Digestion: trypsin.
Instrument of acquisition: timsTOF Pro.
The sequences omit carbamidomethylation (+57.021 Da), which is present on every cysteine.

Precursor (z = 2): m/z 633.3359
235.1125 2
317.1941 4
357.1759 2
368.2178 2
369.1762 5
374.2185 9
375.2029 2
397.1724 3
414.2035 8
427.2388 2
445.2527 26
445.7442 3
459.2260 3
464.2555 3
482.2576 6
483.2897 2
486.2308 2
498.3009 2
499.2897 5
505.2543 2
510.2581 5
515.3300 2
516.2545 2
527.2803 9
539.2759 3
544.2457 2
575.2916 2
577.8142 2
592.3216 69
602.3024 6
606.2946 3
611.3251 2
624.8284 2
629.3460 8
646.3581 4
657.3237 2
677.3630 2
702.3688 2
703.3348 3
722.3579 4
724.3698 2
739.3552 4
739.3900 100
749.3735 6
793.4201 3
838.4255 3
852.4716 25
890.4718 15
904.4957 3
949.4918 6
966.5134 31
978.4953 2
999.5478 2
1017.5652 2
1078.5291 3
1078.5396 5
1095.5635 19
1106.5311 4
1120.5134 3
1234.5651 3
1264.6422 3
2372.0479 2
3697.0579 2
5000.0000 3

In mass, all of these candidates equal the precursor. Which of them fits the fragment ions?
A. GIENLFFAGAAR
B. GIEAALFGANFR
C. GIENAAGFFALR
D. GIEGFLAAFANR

A fits best. Matching the b and y ions to the spectrum gives 11 for A, 3 for B, 4 for C and 3 for D.

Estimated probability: 0.99
Labelled peaks:
y3+	317.19
int IEN	357.18
y4+	374.22
int NLF	375.20
b4-NH3+	397.17
b4+	414.20
y5+	445.25
a5+	499.29
b5-NH3+	510.26
b5+	527.28
y10-H2O++	539.28
y6-NH3+	575.29
y6+	592.32
parent-NH3++	624.83
b6-NH3+	657.32
y7-NH3+	722.36
y7+	739.39
y8+	852.47
b9+	949.49
y9+	966.51
y10-NH3+	1078.53
y10+	1095.56